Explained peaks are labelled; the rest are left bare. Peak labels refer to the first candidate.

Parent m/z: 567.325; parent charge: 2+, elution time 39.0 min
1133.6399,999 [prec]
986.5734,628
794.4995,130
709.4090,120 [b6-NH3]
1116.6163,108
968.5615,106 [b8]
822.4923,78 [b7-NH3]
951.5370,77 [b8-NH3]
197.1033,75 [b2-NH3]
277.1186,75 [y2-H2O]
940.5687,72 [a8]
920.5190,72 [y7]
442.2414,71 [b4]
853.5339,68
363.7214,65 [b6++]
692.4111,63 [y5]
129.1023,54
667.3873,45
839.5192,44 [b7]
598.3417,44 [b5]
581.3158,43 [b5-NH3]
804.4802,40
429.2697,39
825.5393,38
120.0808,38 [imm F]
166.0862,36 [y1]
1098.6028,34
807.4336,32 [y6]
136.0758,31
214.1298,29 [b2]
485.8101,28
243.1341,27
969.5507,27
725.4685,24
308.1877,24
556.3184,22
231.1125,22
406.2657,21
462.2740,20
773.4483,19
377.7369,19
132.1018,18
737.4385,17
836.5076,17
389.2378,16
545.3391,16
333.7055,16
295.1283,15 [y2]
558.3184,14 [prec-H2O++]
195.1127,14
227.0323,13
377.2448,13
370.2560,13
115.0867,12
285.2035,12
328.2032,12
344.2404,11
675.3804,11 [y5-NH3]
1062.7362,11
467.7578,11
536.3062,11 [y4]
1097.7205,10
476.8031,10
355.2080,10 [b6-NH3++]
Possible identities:
1) GRLDRKIEF (confidence 50%)
2) GRIDRKIEF (confidence 50%)
Mass alone cannot separate the I and L versions.
Measured neutral mass: 1132.635 Da

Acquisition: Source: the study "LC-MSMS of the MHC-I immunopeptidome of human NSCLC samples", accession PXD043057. Organism(s): Homo sapiens. Sample details: material: lung tumor tissue; clinical group: non-small cell lung carcinoma; extract: MHC class I immunoprecipitation (W6/32), eluted peptides. There was no protease digestion in this experiment. The measurements were made on orbitrap.